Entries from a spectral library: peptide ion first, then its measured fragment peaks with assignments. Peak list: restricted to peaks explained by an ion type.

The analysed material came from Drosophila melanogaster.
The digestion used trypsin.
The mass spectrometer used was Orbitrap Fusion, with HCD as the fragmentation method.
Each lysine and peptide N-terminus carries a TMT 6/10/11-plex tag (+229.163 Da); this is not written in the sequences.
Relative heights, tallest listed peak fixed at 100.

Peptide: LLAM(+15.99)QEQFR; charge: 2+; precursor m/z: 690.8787
mz:120.08; y:6; id:immonium F | mz:158.09; y:6; id:y1-NH3 | mz:175.12; y:17; id:y1 | mz:230.17; y:59; id:intact tag |
mz:305.16; y:6; id:y2-NH3 | mz:315.26; y:14; id:a1 | mz:343.25; y:22; id:b1 | mz:428.34; y:5; id:a2 |
mz:450.25; y:8; id:y3 | mz:456.34; y:16; id:b2 | mz:527.37; y:17; id:b3 | mz:610.41; y:9; id:b4-CH4SO |
mz:658.88; y:100; id:parent-CH4SO²⁺ | mz:707.35; y:5; id:y5 | mz:738.47; y:7; id:b5-CH4SO | mz:790.38; y:7; id:y6-CH4SO |
mz:861.42; y:13; id:y7-CH4SO | mz:867.51; y:9; id:b6-CH4SO | mz:974.51; y:18; id:y8-CH4SO | mz:995.57; y:5; id:b7-CH4SO
ID confidence: high, 99%

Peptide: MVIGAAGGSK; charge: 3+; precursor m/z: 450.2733
mz:143.08; y:1; id:internal AA | mz:145.06; y:2; id:internal GS | mz:186.09; y:1; id:internal AGG | mz:202.08; y:1; id:internal GGS |
mz:223.15; y:5; id:y2-H2O²⁺ | mz:230.17; y:27; id:intact tag | mz:232.16; y:6; id:y2²⁺ | mz:251.66; y:13; id:y3-H2O²⁺ |
mz:280.17; y:7; id:y4-H2O²⁺ | mz:315.70; y:3; id:y5-H2O²⁺ | mz:333.22; y:8; id:a1 | mz:361.21; y:32; id:b1 |
mz:376.28; y:36; id:y1 | mz:432.28; y:11; id:a2 | mz:445.30; y:2; id:y2-H2O | mz:460.28; y:56; id:b2 |
mz:463.31; y:25; id:y2 | mz:502.32; y:3; id:y3-H2O | mz:520.33; y:27; id:y3 | mz:545.37; y:4; id:a3 |
mz:559.34; y:5; id:y4-H2O | mz:573.36; y:22; id:b3 | mz:577.35; y:53; id:y4 | mz:602.39; y:2; id:a4 |
mz:630.38; y:100; id:b4 | mz:648.39; y:9; id:y5 | mz:673.43; y:15; id:a5 | mz:701.42; y:45; id:b5 |
mz:772.46; y:3; id:b6 | mz:776.45; y:1; id:y7
ID confidence: high, 99%

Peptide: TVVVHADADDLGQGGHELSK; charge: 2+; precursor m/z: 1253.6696
mz:209.10; y:2; id:internal HA | mz:230.17; y:45; id:intact tag | mz:303.22; y:10; id:a1 | mz:324.13; y:3; id:internal HAD |
mz:331.22; y:42; id:b1 | mz:376.27; y:19; id:y1 | mz:381.15; y:3; id:internal GGHE | mz:402.29; y:18; id:a2 |
mz:412.28; y:5; id:b2-H2O | mz:430.29; y:69; id:b2 | mz:463.31; y:22; id:y2 | mz:501.36; y:19; id:a3 |
mz:529.35; y:100; id:b3 | mz:576.39; y:28; id:y3 | mz:600.43; y:8; id:a4 | mz:626.82; y:2; id:b10²⁺ |
mz:627.32; y:3; id:b10²⁺ 13C | mz:628.42; y:74; id:b4 | mz:687.42; y:2; id:y4-H2O | mz:705.43; y:22; id:y4 |
mz:737.49; y:14; id:a5 | mz:765.48; y:29; id:b5 | mz:836.52; y:9; id:b6 | mz:842.49; y:15; id:y5 |
mz:899.51; y:8; id:y6 | mz:951.55; y:17; id:b7 | mz:956.54; y:19; id:y7 | mz:1067.57; y:3; id:y8-NH3 |
mz:1084.59; y:7; id:y8 | mz:1137.61; y:6; id:b9 | mz:1138.61; y:8; id:b9 13C | mz:1141.61; y:17; id:y9 |
mz:1365.72; y:3; id:b11 | mz:1369.73; y:9; id:y11 | mz:1422.74; y:2; id:b12 | mz:1555.79; y:8; id:y13 |
mz:1670.81; y:4; id:y14 | mz:1671.81; y:6; id:y14 13C | mz:1741.85; y:7; id:y15 | mz:1878.91; y:2; id:y16
ID confidence: high, 99%

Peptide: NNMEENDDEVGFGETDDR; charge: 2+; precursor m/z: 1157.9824
mz:120.08; y:5; id:immonium F | mz:158.09; y:8; id:y1-NH3 | mz:175.12; y:69; id:y1 | mz:187.07; y:4; id:internal GE |
mz:205.10; y:3; id:internal GF | mz:230.17; y:44; id:intact tag | mz:273.12; y:11; id:y2-NH3 | mz:290.15; y:100; id:y2 |
mz:316.22; y:12; id:a1 | mz:332.11; y:3; id:internal TDD | mz:344.21; y:34; id:b1 | mz:388.15; y:5; id:y3-NH3 |
mz:405.17; y:7; id:y3 | mz:430.26; y:17; id:a2 | mz:458.26; y:39; id:b2 | mz:474.15; y:3; id:internal ENDD |
mz:489.19; y:6; id:y4-NH3 | mz:506.22; y:18; id:y4 | mz:561.30; y:21; id:a3 | mz:589.30; y:27; id:b3 |
mz:635.26; y:4; id:y5 | mz:675.26; y:4; id:y6-NH3 | mz:690.34; y:13; id:a4 | mz:692.28; y:12; id:y6 |
mz:701.31; y:5; id:b4-NH3 | mz:718.34; y:34; id:b4 | mz:819.39; y:9; id:a5 | mz:830.35; y:4; id:b5-NH3 |
mz:839.35; y:9; id:y7 | mz:847.38; y:21; id:b5 | mz:879.35; y:7; id:y8-NH3 | mz:896.37; y:24; id:y8 |
mz:961.42; y:9; id:b6 | mz:995.44; y:22; id:y9 | mz:1059.42; y:5; id:b7-NH3 | mz:1076.45; y:22; id:b7 |
mz:1106.47; y:9; id:y10-H2O | mz:1124.48; y:44; id:y10 | mz:1148.98; y:5; id:parent-H2O²⁺ | mz:1149.47; y:10; id:parent-NH3²⁺ |
mz:1173.47; y:4; id:b8-H2O | mz:1174.45; y:11; id:b8-NH3 | mz:1191.48; y:35; id:b8 | mz:1222.49; y:3; id:y11-NH3 |
mz:1239.51; y:30; id:y11 | mz:1292.52; y:6; id:a9 | mz:1303.50; y:7; id:b9-NH3 | mz:1320.52; y:24; id:b9 |
mz:1354.54; y:5; id:y12 | mz:1419.59; y:6; id:b10 | mz:1451.56; y:4; id:y13-NH3 | mz:1468.58; y:11; id:y13 |
mz:1476.61; y:6; id:b11 | mz:1597.62; y:7; id:y14
ID confidence: high, 99%